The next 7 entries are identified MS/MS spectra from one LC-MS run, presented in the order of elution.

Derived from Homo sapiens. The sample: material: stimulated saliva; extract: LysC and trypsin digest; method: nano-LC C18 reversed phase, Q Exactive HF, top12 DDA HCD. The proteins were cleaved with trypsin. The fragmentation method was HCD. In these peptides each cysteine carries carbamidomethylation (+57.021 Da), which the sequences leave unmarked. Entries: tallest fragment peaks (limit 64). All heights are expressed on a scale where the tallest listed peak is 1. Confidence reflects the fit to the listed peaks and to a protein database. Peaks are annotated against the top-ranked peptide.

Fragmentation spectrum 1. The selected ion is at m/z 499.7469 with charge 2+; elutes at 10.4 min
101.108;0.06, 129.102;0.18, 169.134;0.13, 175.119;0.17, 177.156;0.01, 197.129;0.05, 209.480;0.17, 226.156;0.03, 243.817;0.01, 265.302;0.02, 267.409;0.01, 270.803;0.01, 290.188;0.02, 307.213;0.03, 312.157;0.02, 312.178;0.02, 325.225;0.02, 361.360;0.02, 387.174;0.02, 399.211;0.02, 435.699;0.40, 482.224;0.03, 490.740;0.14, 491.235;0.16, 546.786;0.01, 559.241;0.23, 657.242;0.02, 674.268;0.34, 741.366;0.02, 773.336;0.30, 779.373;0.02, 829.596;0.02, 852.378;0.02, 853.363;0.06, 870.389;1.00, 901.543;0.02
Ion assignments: 870.39 = y(7) | 435.70 = y(7)++ | 674.27 = y(5) | 773.34 = y(6) | 559.24 = y(4) | 175.12 = y(1) | 491.24 = parent-NH3++ | 490.74 = parent-H2O++ | 169.13 = int. PV-CO | 853.36 = y(7)-NH3 | 101.11 = a(1) | 197.13 = int. PV | 307.21 = b(3)-H2O | 226.16 = b(2) | 657.24 = y(5)-NH3 | 852.38 = y(7)-H2O | 399.21 = y(3) | 387.17 = y(6)++ | 312.18 = y(2) | 312.16 = int. PVD | 325.23 = b(3)
Putative peptide: KPVDCSHR
Estimated probability: 99%
Competing matches: none found
PTMs: only the fixed ones
Calculated mass: 997.4763 Da
Matched intensity: 85%

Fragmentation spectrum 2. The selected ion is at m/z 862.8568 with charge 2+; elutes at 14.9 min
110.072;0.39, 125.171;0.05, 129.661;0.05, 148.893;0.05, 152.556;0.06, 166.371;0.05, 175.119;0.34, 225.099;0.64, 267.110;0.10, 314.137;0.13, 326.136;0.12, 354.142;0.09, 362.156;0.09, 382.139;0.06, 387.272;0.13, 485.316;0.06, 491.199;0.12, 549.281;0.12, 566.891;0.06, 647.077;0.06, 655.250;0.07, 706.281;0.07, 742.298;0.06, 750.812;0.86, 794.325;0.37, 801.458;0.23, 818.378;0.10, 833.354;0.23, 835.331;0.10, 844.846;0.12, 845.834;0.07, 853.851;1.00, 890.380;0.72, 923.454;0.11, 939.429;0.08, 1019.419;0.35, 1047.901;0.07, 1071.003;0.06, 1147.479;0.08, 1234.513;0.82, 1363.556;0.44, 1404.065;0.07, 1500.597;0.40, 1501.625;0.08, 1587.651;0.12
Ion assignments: 853.85 = parent-H2O++ | 750.81 = y(13)++ | 1234.51 = y(11) | 890.38 = y(8) | 225.10 = b(2) | 1363.56 = y(12) | 1500.60 = y(13) | 110.07 = immonium H | 794.33 = y(14)++ | 1019.42 = y(9) | 175.12 = y(1) | 833.35 = y(7) | 491.20 = b(4) | 1587.65 = y(14) | 835.33 = b(7) | 267.11 = int. HE | 354.14 = int. SHE | 362.16 = b(3) | 1147.48 = y(10) | 706.28 = b(6) | 742.30 = y(13)-NH3++
Putative peptide: HSHESQEGPCGTQDR
Estimated probability: 99%
Competing matches: none found
PTMs: only the fixed ones
Calculated mass: 1723.6969 Da
Matched intensity: 78%

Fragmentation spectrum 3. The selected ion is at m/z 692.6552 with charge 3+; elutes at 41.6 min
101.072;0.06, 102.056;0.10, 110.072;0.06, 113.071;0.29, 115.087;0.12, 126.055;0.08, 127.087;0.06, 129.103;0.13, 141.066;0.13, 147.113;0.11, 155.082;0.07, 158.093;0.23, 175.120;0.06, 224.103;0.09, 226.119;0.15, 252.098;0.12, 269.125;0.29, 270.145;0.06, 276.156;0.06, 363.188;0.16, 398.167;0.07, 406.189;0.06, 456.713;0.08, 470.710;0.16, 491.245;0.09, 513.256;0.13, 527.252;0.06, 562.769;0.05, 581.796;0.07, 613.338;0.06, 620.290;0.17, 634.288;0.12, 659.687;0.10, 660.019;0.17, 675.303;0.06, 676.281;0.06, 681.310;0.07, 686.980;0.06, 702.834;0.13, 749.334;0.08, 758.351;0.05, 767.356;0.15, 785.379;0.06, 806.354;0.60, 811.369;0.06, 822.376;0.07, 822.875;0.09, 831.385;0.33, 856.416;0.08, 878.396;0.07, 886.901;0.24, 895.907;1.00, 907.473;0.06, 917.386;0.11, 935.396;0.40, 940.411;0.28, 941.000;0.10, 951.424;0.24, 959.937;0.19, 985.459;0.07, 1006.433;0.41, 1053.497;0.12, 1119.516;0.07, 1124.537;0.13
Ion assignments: 895.91 = y(15)++ | 806.35 = y(7) | 1006.43 = y(9) | 935.40 = y(8) | 831.39 = y(14)++ | 269.13 = b(2)-NH3 | 940.41 = b(7)-NH3 | 886.90 = y(15)-H2O++ | 951.42 = y(16)-NH3++ | 959.94 = y(16)++ | 620.29 = y(5) | 470.71 = b(7)-NH3++ | 363.19 = y(3) | 767.36 = y(13)++ | 702.83 = y(12)++ | 1124.54 = b(9)-NH3 | 129.10 = y(1)-H2O | 1053.50 = b(8)-NH3 | 147.11 = y(1) | 917.39 = y(8)-H2O | 102.06 = immonium E | 491.25 = y(4) | 822.88 = y(14)-NH3++ | 749.33 = y(6) | 398.17 = b(3)-NH3 | 822.38 = y(14)-H2O++ | 1119.52 = y(10) | 527.25 = b(8)-NH3++ | 101.07 = immonium Q | 811.37 = b(6)-NH3 | 406.19 = b(6)-NH3++ | 276.16 = y(2) | 686.98 = parent-NH3+++ | 562.77 = b(9)-NH3++ | 758.35 = y(13)-H2O++
Putative peptide: R(cit)QEQERELAEGEEQSEK
Estimated probability: 99%
Competing matches: none found
PTMs: citrullination on R1
Calculated mass: 2074.9403 Da
Matched intensity: 69%

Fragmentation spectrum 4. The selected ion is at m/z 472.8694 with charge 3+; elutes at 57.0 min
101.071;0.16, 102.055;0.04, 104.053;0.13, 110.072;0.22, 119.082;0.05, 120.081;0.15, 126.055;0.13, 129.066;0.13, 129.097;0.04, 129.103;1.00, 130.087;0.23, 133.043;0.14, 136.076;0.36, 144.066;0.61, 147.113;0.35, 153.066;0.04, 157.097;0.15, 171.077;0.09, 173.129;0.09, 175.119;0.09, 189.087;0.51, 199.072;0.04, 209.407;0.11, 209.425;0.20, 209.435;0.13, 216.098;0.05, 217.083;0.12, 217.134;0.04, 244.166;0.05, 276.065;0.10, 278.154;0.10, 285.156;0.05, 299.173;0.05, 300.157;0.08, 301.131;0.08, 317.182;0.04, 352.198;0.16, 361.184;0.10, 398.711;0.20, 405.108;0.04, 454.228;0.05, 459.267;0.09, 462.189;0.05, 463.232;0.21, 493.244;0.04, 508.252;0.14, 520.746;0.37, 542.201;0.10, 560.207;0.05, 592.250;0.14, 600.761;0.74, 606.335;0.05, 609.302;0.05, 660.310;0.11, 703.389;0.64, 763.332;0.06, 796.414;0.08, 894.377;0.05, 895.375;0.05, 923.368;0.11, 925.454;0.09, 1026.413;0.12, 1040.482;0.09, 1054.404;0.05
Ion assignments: 129.10 = y(1)-H2O | 600.76 = y(9)++ | 189.09 = a(2) | 520.75 = y(8)++ | 147.11 = y(1) | 130.09 = y(1)-NH3 | 463.23 = y(7)++ | 398.71 = y(6)++ | 101.07 = immonium Q | 120.08 = immonium F | 592.25 = y(9)-NH3++ | 133.04 = immonium C(cam) | 104.05 = immonium M | 217.08 = b(2) | 278.15 = y(2) | 1040.48 = y(8) | 925.45 = y(7) | 796.41 = y(6) | 454.23 = y(7)-H2O++ | 199.07 = b(2)-H2O | 493.24 = y(4) | 405.11 = int. CDE | 102.06 = immonium E
Putative peptide: DTCDEFRSQMK
Estimated probability: 99%
Competing matches: none found
PTMs: only the fixed ones
Calculated mass: 1415.5809 Da
Matched intensity: 50%

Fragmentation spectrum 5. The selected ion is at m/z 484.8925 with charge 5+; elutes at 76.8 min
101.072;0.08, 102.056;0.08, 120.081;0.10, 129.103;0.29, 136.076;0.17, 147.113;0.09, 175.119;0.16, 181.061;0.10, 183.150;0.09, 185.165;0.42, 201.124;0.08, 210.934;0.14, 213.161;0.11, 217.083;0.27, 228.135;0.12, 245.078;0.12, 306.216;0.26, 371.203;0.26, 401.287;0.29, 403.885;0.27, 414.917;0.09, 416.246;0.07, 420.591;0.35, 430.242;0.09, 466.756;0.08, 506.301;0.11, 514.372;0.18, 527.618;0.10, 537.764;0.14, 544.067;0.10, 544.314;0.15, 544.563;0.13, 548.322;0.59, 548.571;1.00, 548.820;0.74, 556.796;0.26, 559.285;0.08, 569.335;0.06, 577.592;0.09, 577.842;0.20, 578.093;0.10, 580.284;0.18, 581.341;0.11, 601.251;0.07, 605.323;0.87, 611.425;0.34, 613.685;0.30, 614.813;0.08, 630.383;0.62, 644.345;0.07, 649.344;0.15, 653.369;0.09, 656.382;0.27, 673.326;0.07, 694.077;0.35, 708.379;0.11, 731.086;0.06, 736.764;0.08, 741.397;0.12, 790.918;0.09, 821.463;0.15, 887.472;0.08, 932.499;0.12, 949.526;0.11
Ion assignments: 630.38 = y(10)++ | 185.17 = a(2) | 420.59 = y(10)+++ | 694.08 = y(17)+++ | 611.43 = y(5) | 613.69 = y(15)+++ | 401.29 = y(3) | 656.38 = y(16)+++ | 306.22 = y(5)++ | 514.37 = y(4) | 580.28 = int. PRNPD | 136.08 = immonium Y | 175.12 = y(1) | 581.34 = b(10)++ | 213.16 = b(2) | 736.76 = y(18)+++ | 101.07 = immonium Q
Putative peptide: IVQLKPRNPDYRSNKPIILR
Estimated probability: 90%
Competing matches: none found
PTMs: none
Calculated mass: 2419.4176 Da
Matched intensity: 34%

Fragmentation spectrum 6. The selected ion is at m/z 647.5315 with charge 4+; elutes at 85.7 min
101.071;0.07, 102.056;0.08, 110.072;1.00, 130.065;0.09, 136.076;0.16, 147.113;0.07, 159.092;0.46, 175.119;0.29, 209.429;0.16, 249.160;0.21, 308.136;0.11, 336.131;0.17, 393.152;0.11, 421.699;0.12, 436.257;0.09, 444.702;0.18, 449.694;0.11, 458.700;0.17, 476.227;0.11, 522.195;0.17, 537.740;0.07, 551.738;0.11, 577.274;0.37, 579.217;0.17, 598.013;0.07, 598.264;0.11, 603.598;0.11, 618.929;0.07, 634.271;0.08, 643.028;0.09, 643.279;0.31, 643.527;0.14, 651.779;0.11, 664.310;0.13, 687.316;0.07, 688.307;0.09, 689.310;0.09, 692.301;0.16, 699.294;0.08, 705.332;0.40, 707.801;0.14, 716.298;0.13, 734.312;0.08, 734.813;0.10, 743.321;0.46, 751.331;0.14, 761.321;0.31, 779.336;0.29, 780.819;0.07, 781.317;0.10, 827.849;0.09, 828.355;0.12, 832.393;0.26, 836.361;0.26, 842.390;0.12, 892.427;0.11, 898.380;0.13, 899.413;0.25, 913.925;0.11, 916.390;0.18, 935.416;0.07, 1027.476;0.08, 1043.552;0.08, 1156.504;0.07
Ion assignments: 110.07 = immonium H | 159.09 = immonium W | 743.32 = y(12)++ | 705.33 = y(5) | 577.27 = y(4) | 761.32 = b(8)-H2O | 643.28 = y(10)++ | 779.34 = b(8) | 175.12 = y(1) | 836.36 = y(13)++ | 899.41 = y(7) | 916.39 = b(9) | 336.13 = b(3) | 458.70 = b(9)++ | 522.20 = b(5) | 579.22 = b(6) | 692.30 = b(7) | 707.80 = y(11)++ | 751.33 = y(19)+++ | 898.38 = b(9)-H2O | 664.31 = a(7) | 716.30 = b(13)++ | 828.36 = y(13)-NH3++ iso1 | 421.70 = y(6)++ | 842.39 = y(6) | 551.74 = b(10)++ | 308.14 = a(3) | 449.69 = b(9)-H2O++ | 651.78 = b(12)++ | 598.26 = y(20)++++ iso1 | 476.23 = y(3) | 393.15 = b(4) | 603.60 = y(14)+++ | 781.32 = b(14)++ iso1 | 734.81 = y(12)-NH3++ | 827.85 = y(13)-NH3++ | 689.31 = y(17)+++ | 643.03 = parent-H2O++++ | 688.31 = y(5)-NH3 | 1027.48 = y(8) | 634.27 = y(10)-H2O++ | 102.06 = immonium E | 734.31 = y(12)-H2O++ | 699.29 = y(11)-NH3++ | 687.32 = y(5)-H2O | 101.07 = immonium Q | 598.01 = y(20)++++ | 1156.50 = y(9) | 780.82 = b(14)++
Putative peptide: (pyro)-QSHGEGLSHWAEEEQGHQTWDR
Estimated probability: 99%
Competing matches: none found
PTMs: cyclisation to pyroglutamate on the N-terminus
Calculated mass: 2586.0908 Da
Matched intensity: 82%

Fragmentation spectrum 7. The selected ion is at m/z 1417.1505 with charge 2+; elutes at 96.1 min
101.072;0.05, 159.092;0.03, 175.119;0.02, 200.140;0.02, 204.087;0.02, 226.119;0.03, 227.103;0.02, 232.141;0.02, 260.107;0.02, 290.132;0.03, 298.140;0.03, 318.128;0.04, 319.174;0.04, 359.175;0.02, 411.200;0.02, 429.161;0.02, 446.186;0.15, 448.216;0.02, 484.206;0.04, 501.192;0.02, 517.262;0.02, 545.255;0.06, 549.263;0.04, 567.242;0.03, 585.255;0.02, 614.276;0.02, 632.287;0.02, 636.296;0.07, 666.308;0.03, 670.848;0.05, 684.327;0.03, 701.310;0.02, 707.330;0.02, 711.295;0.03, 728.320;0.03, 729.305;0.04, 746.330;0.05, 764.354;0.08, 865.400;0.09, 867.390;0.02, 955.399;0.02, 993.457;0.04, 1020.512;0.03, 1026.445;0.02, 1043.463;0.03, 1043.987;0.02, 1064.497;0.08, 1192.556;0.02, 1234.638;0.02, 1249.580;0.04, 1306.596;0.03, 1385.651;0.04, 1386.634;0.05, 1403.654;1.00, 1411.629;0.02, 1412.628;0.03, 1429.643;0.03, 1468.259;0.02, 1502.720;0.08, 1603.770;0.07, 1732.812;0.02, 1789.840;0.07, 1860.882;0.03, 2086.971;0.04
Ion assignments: 1403.65 = y(15) | 446.19 = b(3) | 865.40 = y(9) | 1502.72 = y(16) | 764.35 = y(8) | 1064.50 = y(11) | 636.30 = y(6) | 1603.77 = y(17) | 1789.84 = y(19) | 545.26 = b(4) | 101.07 = immonium Q | 1386.63 = y(15)-NH3 | 746.33 = b(6) | 2086.97 = y(22) | 993.46 = y(10) | 729.31 = b(6)-NH3 | 319.17 = y(3) | 484.21 = int. PEAGE | 1385.65 = y(15)-H2O | 549.26 = y(5) | 1249.58 = y(13) | 318.13 = b(2) | 1306.60 = y(14) | 1860.88 = y(20) | 728.32 = b(6)-H2O | 159.09 = immonium W | 1043.46 = b(9) | 1429.64 = b(13) | 290.13 = a(2) | 298.14 = int. PEA | 1412.63 = b(13)-NH3 | 707.33 = y(7) | 359.18 = int. MQV | 1026.45 = b(9)-NH3 | 1043.99 = y(22)++ | 517.26 = a(4) | 260.11 = int. MQ | 1411.63 = b(13)-H2O | 585.26 = int. PEAGET | 232.14 = y(2) | 175.12 = y(1) | 1732.81 = y(18) | 227.10 = int. PE | 632.29 = b(5) | 429.16 = b(3)-NH3 | 1192.56 = y(12) | 614.28 = b(5)-H2O | 955.40 = b(8)-NH3 | 448.22 = y(4) | 411.20 = int. PGGQA
Putative peptide: WMQVSNPEAGETVPGGQAQTGASTESGR isolated at M+1
Estimated probability: 90%
Competing matches: none found
PTMs: none
Calculated mass: 2831.2780 Da
Matched intensity: 89%